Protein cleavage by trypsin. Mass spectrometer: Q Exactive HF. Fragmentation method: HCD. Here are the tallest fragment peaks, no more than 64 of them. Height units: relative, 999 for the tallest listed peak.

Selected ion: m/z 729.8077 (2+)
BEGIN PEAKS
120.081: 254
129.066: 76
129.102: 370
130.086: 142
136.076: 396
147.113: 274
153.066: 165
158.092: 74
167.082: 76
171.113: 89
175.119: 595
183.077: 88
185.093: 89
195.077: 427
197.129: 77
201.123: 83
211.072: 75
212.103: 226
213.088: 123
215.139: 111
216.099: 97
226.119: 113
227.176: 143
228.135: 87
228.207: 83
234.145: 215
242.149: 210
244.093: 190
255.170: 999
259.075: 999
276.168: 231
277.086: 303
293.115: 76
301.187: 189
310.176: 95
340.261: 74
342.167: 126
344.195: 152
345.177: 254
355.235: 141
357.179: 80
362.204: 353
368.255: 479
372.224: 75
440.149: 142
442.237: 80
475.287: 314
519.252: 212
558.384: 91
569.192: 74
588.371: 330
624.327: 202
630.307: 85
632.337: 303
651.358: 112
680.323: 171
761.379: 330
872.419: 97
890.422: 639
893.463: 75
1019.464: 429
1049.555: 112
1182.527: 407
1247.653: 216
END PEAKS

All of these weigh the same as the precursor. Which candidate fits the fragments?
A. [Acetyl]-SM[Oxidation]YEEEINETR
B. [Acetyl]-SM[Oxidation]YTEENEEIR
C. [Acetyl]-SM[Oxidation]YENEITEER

[Acetyl]-SM[Oxidation]YEEEINETR, choice A. The b and y ion matches total 11 for A, 5 for B and 7 for C.

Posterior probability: 90%
Identified fragments: 175.119 is y1; 276.168 is y2; 519.252 is y4; 632.337 is y5; 761.379 is y6; 890.422 is y7; 1019.464 is y8; 1182.527 is y9; 277.086 is b2; 440.149 is b3; 569.192 is b4; 158.092 is y1-NH3; 872.419 is y7-H2O; 213.088 is b2-CH4SO; 259.075 is b2-H2O; 357.179 is internal-EIN; 136.076 is Imm-Y